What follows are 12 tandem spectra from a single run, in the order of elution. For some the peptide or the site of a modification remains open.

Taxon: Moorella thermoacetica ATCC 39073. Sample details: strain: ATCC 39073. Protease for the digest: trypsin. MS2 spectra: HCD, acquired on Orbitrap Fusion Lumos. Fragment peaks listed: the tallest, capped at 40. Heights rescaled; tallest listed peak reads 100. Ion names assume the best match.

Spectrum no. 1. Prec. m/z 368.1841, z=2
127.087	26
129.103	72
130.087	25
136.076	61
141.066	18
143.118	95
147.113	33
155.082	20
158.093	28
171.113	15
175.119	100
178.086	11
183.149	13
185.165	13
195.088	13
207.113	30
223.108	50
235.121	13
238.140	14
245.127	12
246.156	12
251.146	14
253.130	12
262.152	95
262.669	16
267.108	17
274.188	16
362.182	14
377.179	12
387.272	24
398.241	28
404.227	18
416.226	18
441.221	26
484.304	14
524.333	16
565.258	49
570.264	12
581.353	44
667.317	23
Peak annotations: y1 = 175.119, y2 = 262.152, a2 = 143.118, y5 = 565.258, y1-NH3 = 158.093, b2 = 171.113, y2-NH3 = 245.127, y3 = 377.179
Leading candidate: GLSTDSR
Certainty: secure, 98%

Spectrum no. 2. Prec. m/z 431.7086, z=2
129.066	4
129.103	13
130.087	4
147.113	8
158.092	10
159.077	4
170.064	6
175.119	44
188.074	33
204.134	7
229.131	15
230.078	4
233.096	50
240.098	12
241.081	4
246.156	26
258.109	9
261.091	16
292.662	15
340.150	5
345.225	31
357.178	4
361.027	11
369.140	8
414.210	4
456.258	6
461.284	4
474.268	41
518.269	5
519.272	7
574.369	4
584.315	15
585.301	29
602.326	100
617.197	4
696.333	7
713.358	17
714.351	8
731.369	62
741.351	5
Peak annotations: y5 = 602.326, y6 = 731.369, a2 = 233.096, y1 = 175.119, y4 = 474.268, y3 = 345.225, y5-NH3 = 585.301, y2 = 246.156, y6-H2O = 713.358, b2 = 261.091, y5-H2O++ = 292.662, y2-NH3 = 229.131, y5-H2O = 584.315, internal-EQ-H2O = 240.098, y1-NH3 = 158.092, internal-EQ = 258.109, y4-H2O = 456.258, internal-QEV = 357.178
Leading candidate: MEQEVAR
Certainty: secure, 99%

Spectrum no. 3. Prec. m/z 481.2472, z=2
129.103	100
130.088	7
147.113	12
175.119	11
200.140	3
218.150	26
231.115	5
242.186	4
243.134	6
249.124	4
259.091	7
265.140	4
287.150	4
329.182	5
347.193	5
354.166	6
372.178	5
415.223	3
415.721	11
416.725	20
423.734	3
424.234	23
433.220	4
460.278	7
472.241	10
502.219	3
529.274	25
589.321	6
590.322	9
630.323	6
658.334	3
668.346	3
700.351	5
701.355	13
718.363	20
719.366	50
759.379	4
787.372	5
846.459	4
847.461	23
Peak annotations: y5 = 529.274, y7++ = 416.725, y1 = 175.119, prec-H2O++ = 472.241, b7 = 787.372, b3 = 433.220, y5++ = 265.140, a2 = 249.124, a7 = 759.379, b6 = 658.334, y6-NH3 = 668.346
Leading candidate: EFRPGAER
Certainty: probable, 95%
Further peaks fit a co-eluting peptide: IKEELEAK, charge 2, m/z 480.28; its peaks: y1 = 147.113, y2 = 218.150, b2 = 242.186, y3 = 347.193, y4 = 460.278, y5 = 589.321, y6 = 718.363, y7 = 846.459

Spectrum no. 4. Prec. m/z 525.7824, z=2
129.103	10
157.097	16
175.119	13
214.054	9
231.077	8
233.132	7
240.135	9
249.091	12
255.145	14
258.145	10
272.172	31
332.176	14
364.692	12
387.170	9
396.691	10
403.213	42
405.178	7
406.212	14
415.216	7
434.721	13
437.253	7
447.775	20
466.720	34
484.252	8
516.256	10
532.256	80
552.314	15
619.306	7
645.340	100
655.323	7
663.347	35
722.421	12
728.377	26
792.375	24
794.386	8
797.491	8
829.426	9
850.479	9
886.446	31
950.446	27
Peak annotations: y4 = 552.314, y1 = 175.119, y6 = 722.421, y8 = 850.479
Leading candidate: EAGAGIYITR
Certainty: probable, 90%
Further peaks fit a co-eluting peptide: VGTM(+15.99)IEMPR, charge 2, m/z 525.26; its peaks: b2 = 157.097, b3 = 258.145, y2 = 272.172, y3 = 403.213, b4 = 405.178, y4 = 532.256, y5 = 645.340, y6 = 792.375, y8 = 950.446

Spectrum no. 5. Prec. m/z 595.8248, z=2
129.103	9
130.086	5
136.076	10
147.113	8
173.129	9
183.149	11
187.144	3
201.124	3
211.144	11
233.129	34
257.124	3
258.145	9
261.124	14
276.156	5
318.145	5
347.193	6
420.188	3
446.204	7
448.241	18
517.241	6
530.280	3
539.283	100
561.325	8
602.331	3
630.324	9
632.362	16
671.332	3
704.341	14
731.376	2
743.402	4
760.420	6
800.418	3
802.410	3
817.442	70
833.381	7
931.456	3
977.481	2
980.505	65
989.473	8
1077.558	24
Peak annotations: y10++ = 539.283, y8 = 817.442, y9 = 980.505, internal-PY-CO = 233.129, y10 = 1077.558, y4 = 448.241, y6 = 632.362, internal-PY = 261.124, b2 = 211.144, a2 = 183.149, immonium Y = 136.076, y2-H2O = 258.145, b6 = 630.324, y1-H2O = 129.103, y5 = 561.325, y1 = 147.113, internal-PYGQ = 446.204, internal-PYGQA = 517.241, y3 = 347.193, y7 = 760.420, internal-PYG = 318.145, y2 = 276.156, y1-NH3 = 130.086, b7 = 743.402, y8-NH3 = 800.418, y10-H2O++ = 530.280, a6 = 602.331, internal-YGQA = 420.188, internal-GQA = 257.124
Leading candidate: IPYGQAITAEK
Certainty: secure, 99%

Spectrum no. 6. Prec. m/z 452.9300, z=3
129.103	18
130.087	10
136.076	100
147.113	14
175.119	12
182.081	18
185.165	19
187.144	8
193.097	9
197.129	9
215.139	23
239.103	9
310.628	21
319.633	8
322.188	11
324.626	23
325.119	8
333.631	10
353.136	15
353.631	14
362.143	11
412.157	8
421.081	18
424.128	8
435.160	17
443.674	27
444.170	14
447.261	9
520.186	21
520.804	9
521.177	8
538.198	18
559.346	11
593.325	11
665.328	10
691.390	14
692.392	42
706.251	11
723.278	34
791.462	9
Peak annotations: y1-H2O = 129.103, y1 = 147.113, y5 = 559.346, y1-NH3 = 130.087, prec-NH3+++ = 447.261, y9-H2O++ = 520.804, y3++ = 187.144
Leading candidate: QGIEELKGELIK
Certainty: probable, 90%

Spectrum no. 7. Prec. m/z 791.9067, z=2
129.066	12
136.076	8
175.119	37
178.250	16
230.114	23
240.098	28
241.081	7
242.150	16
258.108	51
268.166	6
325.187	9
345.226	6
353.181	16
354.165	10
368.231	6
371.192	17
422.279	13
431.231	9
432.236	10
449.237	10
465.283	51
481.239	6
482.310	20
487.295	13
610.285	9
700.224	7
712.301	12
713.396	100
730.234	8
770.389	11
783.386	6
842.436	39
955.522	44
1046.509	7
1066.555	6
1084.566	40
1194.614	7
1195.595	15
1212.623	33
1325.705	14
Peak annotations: y7 = 713.396, b2 = 258.108, y9 = 955.522, y10 = 1084.566, y8 = 842.436, y1 = 175.119, y11 = 1212.623, b2-H2O = 240.098, a2 = 230.114, b3 = 371.192, internal-QI = 242.150, b3-H2O = 353.181, y11-NH3 = 1195.595, y12 = 1325.705, y5 = 487.295, internal-AG = 129.066, b3-NH3 = 354.165, b5-H2O = 610.285, b2-NH3 = 241.081, y11-H2O = 1194.614, y3 = 345.226, y10-H2O = 1066.555, b4-H2O = 481.239
Leading candidate: EQIQELEPEAAGLR
Certainty: secure, 99%

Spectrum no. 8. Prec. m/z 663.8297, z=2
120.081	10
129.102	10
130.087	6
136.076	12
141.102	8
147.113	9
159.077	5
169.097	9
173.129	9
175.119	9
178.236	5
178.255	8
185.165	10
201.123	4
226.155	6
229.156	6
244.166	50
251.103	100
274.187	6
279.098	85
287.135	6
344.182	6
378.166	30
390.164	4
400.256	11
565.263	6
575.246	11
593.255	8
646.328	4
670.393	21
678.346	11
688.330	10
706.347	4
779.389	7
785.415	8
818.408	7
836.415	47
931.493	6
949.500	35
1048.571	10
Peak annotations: a2 = 251.103, b2 = 279.098, y2 = 244.166, y8 = 836.415, y9 = 949.500, b3 = 378.166, immonium Y = 136.076, y6 = 678.346, y4 = 400.256, y10 = 1048.571, y1-H2O = 129.102, y1 = 147.113, y7 = 779.389, y8-H2O = 818.408, y2-H2O = 226.155, y9-H2O = 931.493, y1-NH3 = 130.087, internal-GT = 159.077
Leading candidate: DYVLGTYDGVPK
Certainty: probable, 90%

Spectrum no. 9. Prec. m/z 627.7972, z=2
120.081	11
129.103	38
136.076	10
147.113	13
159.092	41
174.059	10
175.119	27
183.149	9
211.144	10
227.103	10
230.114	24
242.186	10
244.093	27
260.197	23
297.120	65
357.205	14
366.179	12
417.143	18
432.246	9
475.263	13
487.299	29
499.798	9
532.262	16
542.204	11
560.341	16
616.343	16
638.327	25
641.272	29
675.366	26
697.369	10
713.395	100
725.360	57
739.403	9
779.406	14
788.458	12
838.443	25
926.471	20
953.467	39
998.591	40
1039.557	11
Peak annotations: y6 = 725.360, y8 = 953.467, y1 = 175.119, y5 = 638.327, y7 = 838.443, b3 = 417.143, y9-H2O++ = 532.262, y4 = 475.263, b1 = 174.059, immonium Y = 136.076
Leading candidate: (+42.01)-MQDLSYQATR
Certainty: probable, 90%
Further peaks fit a co-eluting peptide: TQLLDHAFLQPEAAVAR, charge 3, m/z 627.34; its peaks: b2 = 230.114, y5 = 487.299, y6 = 616.343, y7 = 713.395, b7 = 779.406, b8 = 926.471, b9 = 1039.557

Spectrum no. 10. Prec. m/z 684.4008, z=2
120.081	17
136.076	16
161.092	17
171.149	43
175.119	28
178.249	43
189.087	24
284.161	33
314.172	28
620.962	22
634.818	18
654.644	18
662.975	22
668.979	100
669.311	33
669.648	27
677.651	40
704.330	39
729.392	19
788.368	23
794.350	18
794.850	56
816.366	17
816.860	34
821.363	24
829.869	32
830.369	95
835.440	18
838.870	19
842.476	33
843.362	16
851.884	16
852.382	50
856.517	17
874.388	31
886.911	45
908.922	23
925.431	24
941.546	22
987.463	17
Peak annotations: y7 = 842.476, y1 = 175.119, b3 = 314.172, y8 = 941.546, y6 = 729.392
Leading candidate: DVVLVLELTPNR
Certainty: probable, 90%

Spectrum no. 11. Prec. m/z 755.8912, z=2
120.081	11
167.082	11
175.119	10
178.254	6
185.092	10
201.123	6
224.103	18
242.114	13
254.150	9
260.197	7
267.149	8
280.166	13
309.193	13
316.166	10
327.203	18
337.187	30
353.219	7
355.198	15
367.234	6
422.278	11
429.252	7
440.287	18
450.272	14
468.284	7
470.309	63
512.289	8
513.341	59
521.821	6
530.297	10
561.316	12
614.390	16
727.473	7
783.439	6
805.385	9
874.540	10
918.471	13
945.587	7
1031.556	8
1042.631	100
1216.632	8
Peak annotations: y8 = 918.471, y5 = 561.316, immonium F = 120.081, y1 = 175.119, y7 = 805.385, y9 = 1031.556, a2 = 267.149, y11 = 1216.632
Leading candidate: FFGQLLEDFPAAR
Certainty: probable, 90%
Further peaks fit a co-eluting peptide: IGPSLPAFLTPGVLK, charge 2, m/z 755.46; its peaks: y2 = 260.197, b4 = 355.198, b5 = 468.284, y5 = 513.341, y6 = 614.390, y7 = 727.473, b8 = 783.439, y8 = 874.540, y10 = 1042.631

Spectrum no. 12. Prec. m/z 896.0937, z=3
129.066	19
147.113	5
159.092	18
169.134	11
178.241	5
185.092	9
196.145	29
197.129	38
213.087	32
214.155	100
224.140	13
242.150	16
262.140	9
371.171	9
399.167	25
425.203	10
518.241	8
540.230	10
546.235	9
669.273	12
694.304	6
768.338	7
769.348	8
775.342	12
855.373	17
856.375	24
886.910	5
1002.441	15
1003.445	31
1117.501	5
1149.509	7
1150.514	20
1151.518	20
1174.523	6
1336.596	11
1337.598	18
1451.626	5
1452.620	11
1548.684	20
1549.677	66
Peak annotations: y8-H2O = 1002.441, y10 = 1174.523, y9 = 1117.501
Leading candidate: APFDLVEGEQEIIAGPYTEYTGMR
Certainty: uncertain, 60%
Further peaks fit a co-eluting peptide: QIPDWFFSVEDYDK, charge 2, m/z 894.91; its peaks: y1 = 147.113, b2 = 242.150, y2 = 262.140, y3 = 425.203, y4 = 540.230, y5 = 669.273, y6 = 768.338, y7 = 855.373, y9 = 1149.509